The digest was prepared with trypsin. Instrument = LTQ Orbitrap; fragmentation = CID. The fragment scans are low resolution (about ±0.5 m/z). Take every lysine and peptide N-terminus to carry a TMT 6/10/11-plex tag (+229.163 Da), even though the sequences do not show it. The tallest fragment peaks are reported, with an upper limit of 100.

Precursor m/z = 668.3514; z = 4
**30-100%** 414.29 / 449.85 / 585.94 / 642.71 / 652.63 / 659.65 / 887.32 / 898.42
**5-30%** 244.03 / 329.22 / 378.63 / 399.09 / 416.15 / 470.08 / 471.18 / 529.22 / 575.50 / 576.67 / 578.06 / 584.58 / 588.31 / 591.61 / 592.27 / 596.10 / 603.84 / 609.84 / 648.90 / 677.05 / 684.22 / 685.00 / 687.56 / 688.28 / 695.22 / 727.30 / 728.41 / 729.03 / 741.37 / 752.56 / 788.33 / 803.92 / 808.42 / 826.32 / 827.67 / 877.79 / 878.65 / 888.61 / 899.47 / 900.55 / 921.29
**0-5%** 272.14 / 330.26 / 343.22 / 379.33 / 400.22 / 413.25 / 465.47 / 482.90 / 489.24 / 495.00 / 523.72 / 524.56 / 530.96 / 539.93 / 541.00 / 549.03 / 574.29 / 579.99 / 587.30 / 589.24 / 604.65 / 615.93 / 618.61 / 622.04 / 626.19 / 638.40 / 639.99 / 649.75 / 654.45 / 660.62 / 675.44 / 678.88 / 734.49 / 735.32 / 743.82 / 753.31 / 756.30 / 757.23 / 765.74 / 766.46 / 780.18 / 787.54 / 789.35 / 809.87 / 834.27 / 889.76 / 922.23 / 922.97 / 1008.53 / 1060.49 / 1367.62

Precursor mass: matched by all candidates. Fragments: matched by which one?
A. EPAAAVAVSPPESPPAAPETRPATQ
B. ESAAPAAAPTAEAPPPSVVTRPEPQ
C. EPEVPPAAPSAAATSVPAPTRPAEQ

Option B. The matched b and y ions number 4 for A, 19 for B and 4 for C.

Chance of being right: 99%
Ion assignments:
  244.03 y2
  378.63 b6^2+
  449.85 b8^2+
  470.08 y4
  471.18 y4 isotope
  489.24 a3
  588.31 b4
  589.24 b4 isotope
  603.84 y11^2+
  626.19 y5
  648.90 b12^2+
  652.63 y12^2+
  684.22 b13^2+
  688.28 y13^2+
  727.30 y6
  728.41 a6
  752.56 y14^2+
  756.30 b6
  808.42 y7-H2O
  826.32 y7
  887.32 y17^2+
  898.42 b8
  899.47 b8 isotope
  1367.62 b13